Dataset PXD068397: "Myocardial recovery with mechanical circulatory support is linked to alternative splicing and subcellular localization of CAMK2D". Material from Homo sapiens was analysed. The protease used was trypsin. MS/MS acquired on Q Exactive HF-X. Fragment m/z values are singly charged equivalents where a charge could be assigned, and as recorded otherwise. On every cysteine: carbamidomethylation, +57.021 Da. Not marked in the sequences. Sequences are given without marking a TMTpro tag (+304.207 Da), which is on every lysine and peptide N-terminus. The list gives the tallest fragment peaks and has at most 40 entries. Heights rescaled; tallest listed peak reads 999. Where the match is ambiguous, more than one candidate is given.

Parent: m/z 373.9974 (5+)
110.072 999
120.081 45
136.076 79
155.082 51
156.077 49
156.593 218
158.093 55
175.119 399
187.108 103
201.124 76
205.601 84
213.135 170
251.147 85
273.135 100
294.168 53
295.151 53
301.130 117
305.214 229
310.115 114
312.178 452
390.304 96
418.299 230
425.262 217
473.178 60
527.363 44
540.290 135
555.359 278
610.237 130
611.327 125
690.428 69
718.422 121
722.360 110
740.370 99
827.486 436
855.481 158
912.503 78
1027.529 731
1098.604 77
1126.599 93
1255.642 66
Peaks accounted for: 175.12 -> y1 +R; 312.18 -> y2 +H; 156.59 -> y2++; 425.26 -> y3 +L; 213.14 -> y3++; 540.29 -> y4 +D; 611.33 -> y5 +A; 740.37 -> y6 +E; 418.30 -> b1 +L; 555.36 -> b2 +H; 718.42 -> b3 +Y; 855.48 -> b4 +H; 912.50 -> b5 +G; 1027.53 -> b6 +D; 1126.60 -> b7 +V; 1255.64 -> b8 +E; 158.09 -> y1-NH3; 294.17 -> y2-H2O; 295.15 -> y2-NH3; 722.36 -> y6-H2O; 390.30 -> a1; 527.36 -> a2; 690.43 -> a3; 827.49 -> a4; 1098.60 -> a7; 273.14 -> internal HY-CO; 301.13 -> internal HY; 310.12 -> internal HGD; 473.18 -> internal YHGD; 110.07 -> Imm-H; 136.08 -> Imm-Y; 305.21 -> cleaved tag
Peptide call: LHYHGDVEADLHR 99%
Modified residues: only the fixed ones
Elemental formula: C76[13C]7H125N23[15N]2O24
Monoisotopic mass: 1864.9505 Da
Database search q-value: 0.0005
Stretches of unproven order: none